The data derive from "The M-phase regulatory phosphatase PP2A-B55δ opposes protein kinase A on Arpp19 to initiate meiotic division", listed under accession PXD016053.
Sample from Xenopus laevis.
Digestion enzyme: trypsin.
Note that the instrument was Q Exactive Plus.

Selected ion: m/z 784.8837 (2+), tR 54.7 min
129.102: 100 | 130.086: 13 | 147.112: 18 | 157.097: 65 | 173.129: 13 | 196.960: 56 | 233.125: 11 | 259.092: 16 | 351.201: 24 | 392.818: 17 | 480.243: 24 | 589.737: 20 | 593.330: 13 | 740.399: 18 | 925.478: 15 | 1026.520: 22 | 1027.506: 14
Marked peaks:
ion	m/z
y1	147.112
y3	351.201
y4	480.243
y5	593.330
y6	740.399
y8	925.478
y9	1026.520
b2	157.097
y1-NH3	130.086
a2	129.102
internal-EE	259.092
Proposed peptides: {"GVEEQTNAFLEGFK": 0.99}
Modified residues: none | Elemental formula: C70H105N17O24 | Explained intensity: 72% | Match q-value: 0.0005 | From protein: E3 ubiquitin-protein ligase (wwp2.L, A0A8J0V0B7) | Protein positions: 585-598 | Taxon: Xenopus laevis